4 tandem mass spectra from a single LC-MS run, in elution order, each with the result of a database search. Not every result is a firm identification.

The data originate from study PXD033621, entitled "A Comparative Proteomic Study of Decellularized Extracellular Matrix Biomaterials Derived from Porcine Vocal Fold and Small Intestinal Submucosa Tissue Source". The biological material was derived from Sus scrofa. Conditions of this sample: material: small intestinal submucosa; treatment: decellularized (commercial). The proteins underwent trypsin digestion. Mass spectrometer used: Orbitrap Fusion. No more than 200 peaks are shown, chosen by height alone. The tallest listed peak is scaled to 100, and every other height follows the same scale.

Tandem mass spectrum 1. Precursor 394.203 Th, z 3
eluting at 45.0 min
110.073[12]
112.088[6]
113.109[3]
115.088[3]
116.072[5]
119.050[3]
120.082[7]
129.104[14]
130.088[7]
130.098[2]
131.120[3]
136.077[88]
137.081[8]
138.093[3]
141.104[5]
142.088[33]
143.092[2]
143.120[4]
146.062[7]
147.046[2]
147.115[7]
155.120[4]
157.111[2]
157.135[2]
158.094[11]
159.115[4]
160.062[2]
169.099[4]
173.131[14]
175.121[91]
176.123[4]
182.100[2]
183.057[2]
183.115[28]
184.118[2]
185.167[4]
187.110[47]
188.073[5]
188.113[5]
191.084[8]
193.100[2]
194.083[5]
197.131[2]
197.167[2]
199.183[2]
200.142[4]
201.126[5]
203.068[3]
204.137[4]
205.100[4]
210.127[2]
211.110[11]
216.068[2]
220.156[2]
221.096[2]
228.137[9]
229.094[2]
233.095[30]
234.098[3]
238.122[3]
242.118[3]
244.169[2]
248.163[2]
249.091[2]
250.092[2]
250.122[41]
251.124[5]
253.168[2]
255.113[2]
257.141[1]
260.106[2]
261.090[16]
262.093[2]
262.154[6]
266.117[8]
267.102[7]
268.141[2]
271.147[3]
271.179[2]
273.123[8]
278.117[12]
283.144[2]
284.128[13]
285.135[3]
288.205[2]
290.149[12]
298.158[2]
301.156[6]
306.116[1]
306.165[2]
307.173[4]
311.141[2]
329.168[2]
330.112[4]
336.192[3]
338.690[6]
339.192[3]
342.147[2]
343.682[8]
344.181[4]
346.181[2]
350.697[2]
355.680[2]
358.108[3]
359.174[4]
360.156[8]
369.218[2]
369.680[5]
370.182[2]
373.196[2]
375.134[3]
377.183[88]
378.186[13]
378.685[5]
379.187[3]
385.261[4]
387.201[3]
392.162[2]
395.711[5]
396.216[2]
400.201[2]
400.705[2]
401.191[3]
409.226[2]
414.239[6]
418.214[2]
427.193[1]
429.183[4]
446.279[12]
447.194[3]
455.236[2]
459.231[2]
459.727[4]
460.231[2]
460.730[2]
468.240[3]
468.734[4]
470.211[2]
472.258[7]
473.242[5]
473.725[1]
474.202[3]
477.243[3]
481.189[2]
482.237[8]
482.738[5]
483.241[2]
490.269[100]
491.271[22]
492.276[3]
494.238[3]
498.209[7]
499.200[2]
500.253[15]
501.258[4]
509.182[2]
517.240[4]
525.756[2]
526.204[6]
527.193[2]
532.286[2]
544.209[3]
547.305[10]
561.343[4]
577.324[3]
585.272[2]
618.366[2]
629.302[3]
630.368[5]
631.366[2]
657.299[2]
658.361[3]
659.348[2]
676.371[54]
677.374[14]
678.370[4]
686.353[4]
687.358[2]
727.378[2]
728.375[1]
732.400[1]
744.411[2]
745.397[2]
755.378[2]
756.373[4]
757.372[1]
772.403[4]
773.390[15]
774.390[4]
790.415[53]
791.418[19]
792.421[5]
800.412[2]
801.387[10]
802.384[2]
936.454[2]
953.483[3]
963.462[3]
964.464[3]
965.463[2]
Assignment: LNYNK(+58.01)LSDR
ID confidence: 75%
Ions assigned: 112.088 -> Imm-R-NH3, 136.077 -> Imm-Y, 137.081 -> Imm-Y M+1, 157.111 -> y1-H2O, 158.094 -> y1-NH3, 173.131 -> int(LS-CO), 175.121 -> y1, 176.123 -> y1 M+1, 183.115 -> int(LS-H2O), 184.118 -> int(LS-H2O) M+1, 200.142 -> a2, 201.126 -> int(LS), 203.068 -> int(SD), 210.127 -> b2-H2O, 211.110 -> b2-NH3, 228.137 -> b2, 250.122 -> int(NY-CO), 251.124 -> int(NY-CO) M+1, 273.123 -> y2-NH3, 278.117 -> int(NY), 290.149 -> y2, 301.156 -> int(NK(+58.01)), 338.690 -> y5²⁺, 339.192 -> y5²⁺ M+1, 346.181 -> b5²⁺, 359.174 -> y3-H2O, 360.156 -> y3-NH3, 373.196 -> b3-H2O, 377.183 -> y3, 378.186 -> y3 M+1, 379.187 -> y3 M+2, 387.201 -> y6-NH3²⁺, 392.162 -> int(NYN), 414.239 -> int(NK(+58.01)L), 468.240 -> y7-H2O²⁺, 468.734 -> y7-NH3²⁺, 472.258 -> y4-H2O, 473.242 -> y4-NH3, 477.243 -> y7²⁺, 490.269 -> y4, 491.271 -> y4 M+1, 492.276 -> y4 M+2, 525.756 -> y8-NH3²⁺, 658.361 -> y5-H2O, 659.348 -> y5-NH3, 676.371 -> y5, 677.374 -> y5 M+1, 772.403 -> y6-H2O, 773.390 -> y6-NH3, 774.390 -> y6-NH3 M+1, 790.415 -> y6, 791.418 -> y6 M+1, 792.421 -> y6 M+2, 936.454 -> y7-NH3, 953.483 -> y7

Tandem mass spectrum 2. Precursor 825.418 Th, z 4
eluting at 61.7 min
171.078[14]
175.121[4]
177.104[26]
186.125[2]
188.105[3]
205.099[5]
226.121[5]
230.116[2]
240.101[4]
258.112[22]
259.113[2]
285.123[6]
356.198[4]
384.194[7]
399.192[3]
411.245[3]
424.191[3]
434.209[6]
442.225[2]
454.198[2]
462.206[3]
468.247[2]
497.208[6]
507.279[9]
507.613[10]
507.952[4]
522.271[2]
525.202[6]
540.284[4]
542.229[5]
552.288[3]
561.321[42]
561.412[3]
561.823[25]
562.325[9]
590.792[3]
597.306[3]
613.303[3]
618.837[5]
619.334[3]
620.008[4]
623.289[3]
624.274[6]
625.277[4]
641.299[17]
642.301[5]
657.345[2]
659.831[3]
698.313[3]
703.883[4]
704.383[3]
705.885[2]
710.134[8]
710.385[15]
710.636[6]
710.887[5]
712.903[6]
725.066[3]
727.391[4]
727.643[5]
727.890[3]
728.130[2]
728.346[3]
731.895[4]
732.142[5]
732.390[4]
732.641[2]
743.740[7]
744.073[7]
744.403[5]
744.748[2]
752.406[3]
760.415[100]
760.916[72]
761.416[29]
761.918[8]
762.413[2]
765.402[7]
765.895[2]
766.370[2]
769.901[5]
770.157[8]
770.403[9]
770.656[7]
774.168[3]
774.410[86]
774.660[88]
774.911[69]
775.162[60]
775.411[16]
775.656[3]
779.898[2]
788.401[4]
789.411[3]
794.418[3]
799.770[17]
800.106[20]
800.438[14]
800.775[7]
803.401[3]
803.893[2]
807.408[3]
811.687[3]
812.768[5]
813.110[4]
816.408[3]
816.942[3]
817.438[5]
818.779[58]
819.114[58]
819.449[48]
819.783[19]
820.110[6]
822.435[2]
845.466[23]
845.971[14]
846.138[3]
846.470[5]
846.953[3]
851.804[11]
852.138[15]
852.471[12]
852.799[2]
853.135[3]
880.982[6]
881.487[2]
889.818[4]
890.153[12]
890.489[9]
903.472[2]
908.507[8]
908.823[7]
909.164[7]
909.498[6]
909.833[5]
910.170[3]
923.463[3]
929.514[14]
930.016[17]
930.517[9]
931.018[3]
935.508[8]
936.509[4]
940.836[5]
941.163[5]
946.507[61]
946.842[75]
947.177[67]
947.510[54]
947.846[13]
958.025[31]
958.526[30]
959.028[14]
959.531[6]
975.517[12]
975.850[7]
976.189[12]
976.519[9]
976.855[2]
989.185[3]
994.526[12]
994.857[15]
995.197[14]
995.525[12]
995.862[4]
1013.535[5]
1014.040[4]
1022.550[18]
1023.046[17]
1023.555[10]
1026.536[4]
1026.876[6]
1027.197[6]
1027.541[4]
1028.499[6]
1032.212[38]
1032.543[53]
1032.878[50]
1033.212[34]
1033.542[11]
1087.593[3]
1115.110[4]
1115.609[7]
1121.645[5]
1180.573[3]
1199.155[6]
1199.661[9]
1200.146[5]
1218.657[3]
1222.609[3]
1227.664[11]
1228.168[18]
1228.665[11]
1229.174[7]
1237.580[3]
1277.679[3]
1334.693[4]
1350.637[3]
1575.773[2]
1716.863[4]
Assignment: GFP(+15.99)GSP(+15.99)GNVGPAGKEGPAGLP(+15.99)GIDGRP(+15.99)GPIGPAGAR
ID confidence: 60%
Other candidates: GFP(+15.99)GSP(+15.99)GNVGPAGKEGPAGLP(+15.99)GIDGRPGP(+15.99)IGPAGAR [5%]; GFP(+15.99)GSP(+15.99)GNVGPAGKEGPAGLP(+15.99)GIDGRPGPIGP(+15.99)AGAR [5%]
Same sequence; the site is what is uncertain.
Ions assigned (first sequence): 171.078 -> int(P(+15.99)G), 175.121 -> y1, 177.104 -> a2, 186.125 -> int(GK), 205.099 -> b2, 226.121 -> int(GPA), 240.101 -> int(P(+15.99)GS-H2O), 258.112 -> int(P(+15.99)GS), 259.113 -> int(P(+15.99)GS) M+1, 285.123 -> int(P(+15.99)GN), 384.194 -> int(P(+15.99)GNV), 399.192 -> int(P(+15.99)GID), 434.209 -> a5, 462.206 -> b5, 507.279 -> y16³⁺, 507.613 -> y16³⁺ M+1, 540.284 -> int(PAGKEG), 542.229 -> int(P(+15.99)GSP(+15.99)GN), 561.321 -> y12²⁺, 561.823 -> y12²⁺ M+1, 562.325 -> y12²⁺ M+2, 618.837 -> y13²⁺, 619.334 -> y13²⁺ M+1, 620.008 -> y20³⁺, 703.883 -> y15²⁺, 704.383 -> y15²⁺ M+1, 743.740 -> y24³⁺, 744.073 -> y24³⁺ M+1, 744.403 -> y24³⁺ M+2, 760.415 -> y16²⁺, 760.916 -> y16²⁺ M+1, 761.416 -> y16²⁺ M+2, 761.918 -> y16²⁺ M+3, 774.410 -> y34⁴⁺, 774.660 -> y34⁴⁺ M+1, 774.911 -> y34⁴⁺ M+2, 775.162 -> y34⁴⁺ M+3, 799.770 -> y26³⁺, 800.106 -> y26³⁺ M+1, 800.438 -> y26³⁺ M+2, 800.775 -> y26³⁺ M+3, 818.779 -> y27³⁺, 819.114 -> y27³⁺ M+1, 819.449 -> y27³⁺ M+2, 819.783 -> y27³⁺ M+3, 845.466 -> y18²⁺, 845.971 -> y18²⁺ M+1, 846.470 -> y18²⁺ M+2, 851.804 -> y28³⁺, 852.138 -> y28³⁺ M+1, 852.471 -> y28³⁺ M+2, 852.799 -> y28³⁺ M+3, 880.982 -> y19²⁺, 881.487 -> y19²⁺ M+1, 889.818 -> y29³⁺, 908.507 -> y10, 908.823 -> y30³⁺, 909.164 -> y30³⁺ M+1, 909.498 -> y30³⁺ M+2, 909.833 -> y30³⁺ M+3, 929.514 -> y20²⁺, 930.016 -> y20²⁺ M+1, 930.517 -> y20²⁺ M+2, 931.018 -> y20²⁺ M+3, 946.507 -> y31³⁺, 946.842 -> y31³⁺ M+1, 947.177 -> y31³⁺ M+2, 947.510 -> y31³⁺ M+3, 958.025 -> y21²⁺, 958.526 -> y21²⁺ M+1, 959.028 -> y21²⁺ M+2, 959.531 -> y21²⁺ M+3, 975.517 -> y32³⁺, 975.850 -> y32³⁺ M+1, 976.189 -> y32³⁺ M+2, 976.519 -> y32³⁺ M+3, 994.526 -> y33³⁺, 994.857 -> y33³⁺ M+1, 995.197 -> y33³⁺ M+2, 995.525 -> y33³⁺ M+3, 1013.535 -> y22-H2O²⁺, 1014.040 -> y22-H2O²⁺ M+1, 1022.550 -> y22²⁺, 1023.046 -> y22²⁺ M+1, 1023.555 -> y22²⁺ M+2, 1032.212 -> y34³⁺, 1032.543 -> y34³⁺ M+1, 1032.878 -> y34³⁺ M+2, 1033.212 -> y34³⁺ M+3, 1115.110 -> y24²⁺, 1115.609 -> y24²⁺ M+1, 1199.155 -> y26²⁺, 1199.661 -> y26²⁺ M+1, 1218.657 -> y13-H2O, 1227.664 -> y27²⁺, 1228.168 -> y27²⁺ M+1, 1228.665 -> y27²⁺ M+2, 1229.174 -> y27²⁺ M+3

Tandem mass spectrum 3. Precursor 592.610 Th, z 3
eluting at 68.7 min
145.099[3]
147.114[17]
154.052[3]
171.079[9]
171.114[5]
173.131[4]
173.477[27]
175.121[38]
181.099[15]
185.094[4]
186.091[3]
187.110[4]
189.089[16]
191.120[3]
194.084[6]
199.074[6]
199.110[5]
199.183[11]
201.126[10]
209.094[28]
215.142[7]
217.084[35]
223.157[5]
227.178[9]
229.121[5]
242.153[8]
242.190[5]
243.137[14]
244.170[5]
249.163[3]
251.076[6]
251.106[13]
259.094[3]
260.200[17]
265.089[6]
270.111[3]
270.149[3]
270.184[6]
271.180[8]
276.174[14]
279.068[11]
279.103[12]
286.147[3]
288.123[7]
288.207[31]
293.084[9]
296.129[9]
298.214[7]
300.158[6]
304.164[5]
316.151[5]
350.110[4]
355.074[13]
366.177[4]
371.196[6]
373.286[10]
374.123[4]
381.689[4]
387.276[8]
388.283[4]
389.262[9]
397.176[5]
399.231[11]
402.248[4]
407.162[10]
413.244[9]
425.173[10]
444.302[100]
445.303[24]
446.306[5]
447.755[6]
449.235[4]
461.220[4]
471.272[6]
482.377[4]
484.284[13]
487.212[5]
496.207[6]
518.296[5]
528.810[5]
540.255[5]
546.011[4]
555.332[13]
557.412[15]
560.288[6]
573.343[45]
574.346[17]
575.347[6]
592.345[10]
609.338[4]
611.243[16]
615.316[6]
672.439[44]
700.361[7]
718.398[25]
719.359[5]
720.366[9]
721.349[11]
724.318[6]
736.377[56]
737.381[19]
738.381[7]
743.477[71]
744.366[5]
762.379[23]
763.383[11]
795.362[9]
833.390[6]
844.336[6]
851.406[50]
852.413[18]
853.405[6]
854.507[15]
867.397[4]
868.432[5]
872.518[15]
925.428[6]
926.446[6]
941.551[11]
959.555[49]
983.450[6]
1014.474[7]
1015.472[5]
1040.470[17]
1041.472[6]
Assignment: FKLEEDYDM(+31.99)EGVLR
ID confidence: 90%
PTMs: dioxidation on M9
Theoretical neutral mass: 1774.8084 Da
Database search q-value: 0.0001
Ions assigned: 175.121 -> y1, 270.184 -> int(GVL), 271.180 -> y2-NH3, 276.174 -> b2, 288.207 -> y2, 374.123 -> int(EED), 381.689 -> b6²⁺, 387.276 -> y3, 388.283 -> y3 M+1, 389.262 -> b3, 399.231 -> int(EGVL), 444.302 -> y4, 445.303 -> y4 M+1, 446.306 -> y4 M+2, 487.212 -> int(LEED), 518.296 -> b4, 555.332 -> y5-H2O, 573.343 -> y5, 574.346 -> y5 M+1, 575.347 -> y5 M+2, 719.359 -> y6-NH3, 736.377 -> y6, 737.381 -> y6 M+1, 738.381 -> y6 M+2, 744.366 -> b6-H2O, 762.379 -> b6, 763.383 -> b6 M+1, 833.390 -> y7-H2O, 851.406 -> y7, 852.413 -> y7 M+1, 925.428 -> b7, 1014.474 -> y8, 1015.472 -> y8 M+1, 1040.470 -> b8, 1041.472 -> b8 M+1

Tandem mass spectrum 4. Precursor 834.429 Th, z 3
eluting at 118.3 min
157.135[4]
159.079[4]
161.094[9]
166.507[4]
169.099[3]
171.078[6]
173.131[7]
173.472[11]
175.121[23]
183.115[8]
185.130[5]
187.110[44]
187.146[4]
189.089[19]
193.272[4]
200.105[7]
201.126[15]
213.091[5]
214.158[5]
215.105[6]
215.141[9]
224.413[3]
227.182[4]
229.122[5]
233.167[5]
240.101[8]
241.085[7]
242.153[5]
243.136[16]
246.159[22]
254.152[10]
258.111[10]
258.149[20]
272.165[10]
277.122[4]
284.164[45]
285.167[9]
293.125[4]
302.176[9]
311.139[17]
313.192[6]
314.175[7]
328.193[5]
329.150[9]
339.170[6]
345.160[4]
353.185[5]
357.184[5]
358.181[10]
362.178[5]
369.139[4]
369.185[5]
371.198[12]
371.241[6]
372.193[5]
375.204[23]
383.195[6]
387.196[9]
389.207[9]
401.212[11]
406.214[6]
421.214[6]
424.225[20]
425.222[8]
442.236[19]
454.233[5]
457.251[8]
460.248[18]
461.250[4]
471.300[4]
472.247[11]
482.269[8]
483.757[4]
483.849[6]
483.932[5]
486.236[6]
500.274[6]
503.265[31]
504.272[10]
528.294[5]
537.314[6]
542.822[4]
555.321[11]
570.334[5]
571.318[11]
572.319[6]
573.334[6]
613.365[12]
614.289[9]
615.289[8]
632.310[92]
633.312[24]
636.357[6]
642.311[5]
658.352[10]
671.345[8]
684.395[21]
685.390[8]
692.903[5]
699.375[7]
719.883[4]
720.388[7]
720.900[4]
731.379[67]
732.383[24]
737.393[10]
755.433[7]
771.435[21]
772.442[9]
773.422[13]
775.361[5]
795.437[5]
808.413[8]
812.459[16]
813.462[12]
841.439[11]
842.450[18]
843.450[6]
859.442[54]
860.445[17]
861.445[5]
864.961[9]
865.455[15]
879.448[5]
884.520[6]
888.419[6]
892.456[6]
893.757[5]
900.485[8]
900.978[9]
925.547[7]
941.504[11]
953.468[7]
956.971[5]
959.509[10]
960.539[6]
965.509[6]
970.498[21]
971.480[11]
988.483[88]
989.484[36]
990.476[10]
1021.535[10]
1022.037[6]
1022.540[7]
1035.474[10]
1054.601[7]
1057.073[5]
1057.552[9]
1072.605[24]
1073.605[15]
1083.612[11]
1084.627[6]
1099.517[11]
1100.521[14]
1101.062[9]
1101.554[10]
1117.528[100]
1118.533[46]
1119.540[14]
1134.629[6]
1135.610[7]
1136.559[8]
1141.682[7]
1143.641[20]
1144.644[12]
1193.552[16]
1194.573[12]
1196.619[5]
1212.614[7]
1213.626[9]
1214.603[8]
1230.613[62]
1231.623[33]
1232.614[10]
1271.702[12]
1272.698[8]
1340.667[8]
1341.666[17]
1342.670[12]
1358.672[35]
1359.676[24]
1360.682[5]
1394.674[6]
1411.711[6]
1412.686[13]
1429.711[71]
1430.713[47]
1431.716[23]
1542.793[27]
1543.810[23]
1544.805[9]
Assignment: STISALEAK(+58.01)IAQLEEQVEQEAR
ID confidence: 75%
Ions assigned: 157.135 -> int(AL-CO), 159.079 -> int(SA), 161.094 -> a2, 171.078 -> b2-H2O, 173.131 -> int(IS-CO), 175.121 -> y1, 183.115 -> int(IS-H2O), 185.130 -> int(AL), 187.146 -> int(TI-CO), 189.089 -> b2, 200.105 -> int(AQ), 201.126 -> int(IS), 214.158 -> int(QL-CO), 215.141 -> int(TI), 229.122 -> int(VE), 240.101 -> int(EQ-H2O), 242.153 -> int(QL), 243.136 -> int(LE), 246.159 -> y2, 254.152 -> int(ISA-H2O), 258.111 -> int(EQ), 258.149 -> int(AK(+58.01)), 272.165 -> int(ISA), 284.164 -> b3-H2O, 285.167 -> b3-H2O M+1, 302.176 -> b3, 311.139 -> int(QEA-H2O), 313.192 -> int(IAQ), 314.175 -> int(ALE), 329.150 -> int(QEA), 357.184 -> y6-H2O²⁺, 358.181 -> y3-NH3, 371.198 -> b4-H2O, 375.204 -> y3, 387.196 -> int(EAK(+58.01)), 389.207 -> b4, 401.212 -> int(SALE), 421.214 -> y7-H2O²⁺, 442.236 -> b5-H2O, 460.248 -> b5, 461.250 -> b5 M+1, 486.236 -> y4-NH3, 503.265 -> y4, 504.272 -> y4 M+1, 528.294 -> b10-NH3²⁺, 555.321 -> b6-H2O, 573.334 -> b6, 614.289 -> y5-H2O, 632.310 -> y5, 633.312 -> y5 M+1, 636.357 -> b12²⁺, 684.395 -> b13-NH3²⁺, 692.903 -> b13²⁺, 731.379 -> y6, 732.383 -> y6 M+1, 773.422 -> b8, 841.439 -> y7-H2O, 859.442 -> y7, 860.445 -> y7 M+1, 861.445 -> y7 M+2, 864.961 -> y14²⁺, 865.455 -> y14²⁺ M+1, 900.485 -> y15²⁺, 941.504 -> b9-H2O, 959.509 -> b9, 988.483 -> y8, 989.484 -> y8 M+1, 1021.535 -> y17²⁺, 1022.037 -> y17²⁺ M+1, 1022.540 -> y17²⁺ M+2, 1054.601 -> b10-H2O, 1072.605 -> b10, 1073.605 -> b10 M+1, 1099.517 -> y9-H2O, 1100.521 -> y9-H2O M+1, 1117.528 -> y9, 1118.533 -> y9 M+1, 1119.540 -> y9 M+2, 1143.641 -> b11, 1144.644 -> b11 M+1, 1212.614 -> y10-H2O, 1213.626 -> y10-H2O M+1, 1230.613 -> y10, 1231.623 -> y10 M+1, 1271.702 -> b12, 1272.698 -> b12 M+1, 1340.667 -> y11-H2O, 1341.666 -> y11-NH3, 1342.670 -> y11-NH3 M+1, 1358.672 -> y11, 1359.676 -> y11 M+1, 1360.682 -> y11 M+2, 1411.711 -> y12-H2O, 1412.686 -> y12-NH3, 1429.711 -> y12, 1430.713 -> y12 M+1, 1431.716 -> y12 M+2, 1542.793 -> y13